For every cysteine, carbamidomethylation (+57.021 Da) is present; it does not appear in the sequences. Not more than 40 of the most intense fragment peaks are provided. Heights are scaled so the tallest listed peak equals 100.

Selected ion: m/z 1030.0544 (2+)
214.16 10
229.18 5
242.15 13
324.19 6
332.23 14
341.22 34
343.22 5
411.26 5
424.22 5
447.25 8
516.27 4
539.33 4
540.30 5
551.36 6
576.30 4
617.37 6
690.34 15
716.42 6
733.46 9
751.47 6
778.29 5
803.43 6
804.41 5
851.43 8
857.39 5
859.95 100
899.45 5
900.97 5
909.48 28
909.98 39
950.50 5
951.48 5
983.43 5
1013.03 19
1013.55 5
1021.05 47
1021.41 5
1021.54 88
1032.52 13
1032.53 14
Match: QIVPITVEQTFINEN(deam)GKK
Match confidence: secure
Calculated monoisotopic mass: 2058.0997 Da; Precursor mass error: -2.7 ppm; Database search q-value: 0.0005; Neutral mass: 2058.094 Da
Marked peaks: a(2) at 214.16, b(2) at 242.15, b(3)-NH3 at 324.19, y(3) at 332.23, b(3) at 341.22, y(4) at 447.25, internal PITVE at 540.30, b(5) at 551.36, y(5) at 576.30, y(6) at 690.34, b(7)-H2O at 733.46, b(7) at 751.47, y(7) at 803.43, y(15)-NH3++ at 851.43, y(15)++ at 859.95, y(16)-NH3++ at 900.97, y(16)++ at 909.48, y(16)++ isotope at 909.98, y(8) at 950.50, parent-H2O++ at 1021.05, parent-NH3++ at 1021.54

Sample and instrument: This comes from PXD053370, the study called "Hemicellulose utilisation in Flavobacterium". Species sampled: Flavobacterium sp. F52. Sample details: strain: DSM2064 (UW101); material: whole cells; medium: minimal A medium with xyloglucan. Protease for the digest: trypsin. MS/MS acquired on Orbitrap Fusion.